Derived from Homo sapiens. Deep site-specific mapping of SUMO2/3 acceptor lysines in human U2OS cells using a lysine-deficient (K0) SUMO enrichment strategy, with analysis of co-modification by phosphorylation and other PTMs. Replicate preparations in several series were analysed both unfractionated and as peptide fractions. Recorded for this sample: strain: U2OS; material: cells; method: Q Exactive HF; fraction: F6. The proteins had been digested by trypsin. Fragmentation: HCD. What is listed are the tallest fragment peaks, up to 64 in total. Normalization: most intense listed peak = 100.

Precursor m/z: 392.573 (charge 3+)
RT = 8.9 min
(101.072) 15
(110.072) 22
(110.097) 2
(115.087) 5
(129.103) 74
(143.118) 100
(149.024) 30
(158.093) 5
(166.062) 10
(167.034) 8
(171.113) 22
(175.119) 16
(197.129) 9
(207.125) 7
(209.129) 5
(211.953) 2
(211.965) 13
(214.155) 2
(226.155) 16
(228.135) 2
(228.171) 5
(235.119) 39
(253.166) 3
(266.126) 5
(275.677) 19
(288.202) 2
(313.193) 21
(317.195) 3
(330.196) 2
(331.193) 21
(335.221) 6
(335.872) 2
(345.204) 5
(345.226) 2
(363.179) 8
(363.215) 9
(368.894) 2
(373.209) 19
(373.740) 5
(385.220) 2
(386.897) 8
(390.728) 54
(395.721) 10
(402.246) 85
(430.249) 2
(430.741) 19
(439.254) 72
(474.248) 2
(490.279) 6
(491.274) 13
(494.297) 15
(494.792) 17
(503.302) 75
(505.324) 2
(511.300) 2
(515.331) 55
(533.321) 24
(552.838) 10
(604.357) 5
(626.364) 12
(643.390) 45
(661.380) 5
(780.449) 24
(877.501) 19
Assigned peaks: y1 at 175.119, y2 at 288.202, y3 at 345.226, y4 at 402.246, y5 at 515.331, y6 at 643.390, y7 at 780.449, y7++ at 390.728, y8 at 877.501, y8++ at 439.254, y9++ at 503.302, y9+++ at 335.872, y10++ at 552.838, y10+++ at 368.894, b2 at 171.113, b5 at 533.321, b6 at 661.380, b6++ at 331.193, y1-NH3 at 158.093, y4-NH3 at 385.220, y6-NH3 at 626.364, y8-NH3++ at 430.741, y9-NH3++ at 494.792, a2 at 143.118, a5 at 505.324, precursor-NH3+++ at 386.897, PH-CO internal at 207.125, KP internal at 226.155, IGG internal at 228.135, VK internal at 228.171, PH internal at 235.119, HQ internal at 266.126, PHQ internal at 363.179, KPH internal at 363.215, KPHQ internal at 491.274, imm Q at 101.072, imm H at 110.072
Suggested sequence: AVKPHQIGGIR
Conf.: 0.99
Modified residues: none | Explained intensity: 75% | Bond coverage: 10 of 10 | From protein: Helicase ARIP4 (RAD54L2, Q9Y4B4) | Precursor neutral mass: 1174.697 Da | Order taken from the database: none